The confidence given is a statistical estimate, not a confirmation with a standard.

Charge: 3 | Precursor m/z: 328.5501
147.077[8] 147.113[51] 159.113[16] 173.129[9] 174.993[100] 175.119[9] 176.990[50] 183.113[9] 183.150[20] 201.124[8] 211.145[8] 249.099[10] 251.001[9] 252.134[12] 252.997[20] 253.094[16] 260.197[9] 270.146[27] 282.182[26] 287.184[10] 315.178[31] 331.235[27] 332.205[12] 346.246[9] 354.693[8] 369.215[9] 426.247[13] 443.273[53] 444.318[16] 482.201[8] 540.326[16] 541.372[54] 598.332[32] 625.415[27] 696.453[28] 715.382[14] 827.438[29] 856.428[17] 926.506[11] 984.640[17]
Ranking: {"RTGKPIAIK": "99%"}
Formula: C44H82N14O11
Mass error: -0.3 ppm
Intensity explained: 36%
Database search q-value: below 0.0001
Protein match: Cold shock domain-containing protein E1 (Csde1, Q91W50)
Species: Mus musculus
Neutral mass: 982.628 Da
Order not shown by the fragments: R1-G3
Marked peaks:
m/z 147.113: y1
m/z 260.197: y2
m/z 282.182: int. PIA
m/z 287.184: a3
m/z 315.178: b3
m/z 331.235: y3
m/z 426.247: b4-NH3
m/z 443.273: b4
m/z 444.318: y4
m/z 540.326: b5
m/z 541.372: y5

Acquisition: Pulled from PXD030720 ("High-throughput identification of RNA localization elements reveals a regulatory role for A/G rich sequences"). The origin of the sample is Mus musculus. Recorded for this sample: material: RNA pull-down eluate from differentiated neuronal cell lysate; extract: desthiobiotinylated RNA affinity purification. Digested with trypsin. Recorded on Q Exactive HF. The peak lists were processed by MaxQuant, which moves fragments of known charge to their 1+ m/z.